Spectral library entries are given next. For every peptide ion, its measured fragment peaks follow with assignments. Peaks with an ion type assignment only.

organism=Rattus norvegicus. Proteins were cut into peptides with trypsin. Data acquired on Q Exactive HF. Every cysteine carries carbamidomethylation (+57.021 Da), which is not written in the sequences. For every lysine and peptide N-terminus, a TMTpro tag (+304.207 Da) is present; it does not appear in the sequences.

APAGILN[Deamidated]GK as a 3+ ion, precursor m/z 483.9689
145.061	2	internal N[Deamidated]G-CO
173.056	1	internal N[Deamidated]G
226.119	2	internal PAG
226.164	2	y1²⁺
229.118	2	internal LN[Deamidated]
305.215	8	intact tag
348.257	6	a1
376.252	48	b1
451.320	12	y1
473.305	2	b2
508.342	28	y2
516.347	2	a3
544.342	14	b3
573.368	3	a4
601.363	100	b4
605.358	8	y3-H2O
606.339	3	y3-NH3
623.369	72	y3
686.452	17	a5
714.447	38	b5
718.442	3	y4-H2O
736.453	12	y4
P(correct): 99%

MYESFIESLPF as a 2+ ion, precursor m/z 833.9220
120.081	51	F immonium
136.076	4	Y immonium
243.134	4	internal IE
263.139	100	y2
305.215	3	intact tag
408.260	2	a1
436.255	17	b1
599.318	14	b2
700.365	3	a3
728.361	32	b3
787.399	3	a4
797.382	54	b4-H2O
815.393	65	b4
934.466	21	a5
944.451	26	b5-H2O
962.461	49	b5
963.464	57	b5 iso1
1047.551	4	a6
1075.546	26	b6
1176.594	2	a7
1204.588	21	b7
1263.628	3	a8
1273.610	36	b8-H2O
1291.620	14	b8
1386.692	4	b9-H2O
P(correct): 99%

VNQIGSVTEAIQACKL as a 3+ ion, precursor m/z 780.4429
231.098	15	internal TE
302.135	17	internal TEA
305.215	19	intact tag
404.283	19	b1
518.328	19	b2
646.385	98	b3
731.474	12	a4
759.470	100	b4
816.491	60	b5
875.528	11	a6
885.512	73	b6-H2O
903.522	76	b6
984.581	44	b7-H2O
1002.592	38	b7
1085.629	47	b8-H2O
1103.640	38	b8
1214.671	22	b9-H2O
1232.683	20	b9
1303.720	34	b10
P(correct): 99%

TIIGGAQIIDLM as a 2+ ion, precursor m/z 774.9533
200.103	9	internal AQ
201.123	14	internal ID-CO
229.118	12	internal ID
305.215	20	intact tag
406.262	11	b1
519.346	29	b2
632.431	40	b3
689.453	33	b4
746.474	100	b5
817.511	69	b6
917.574	8	a7
945.569	87	b7
1058.653	11	b8
P(correct): 99%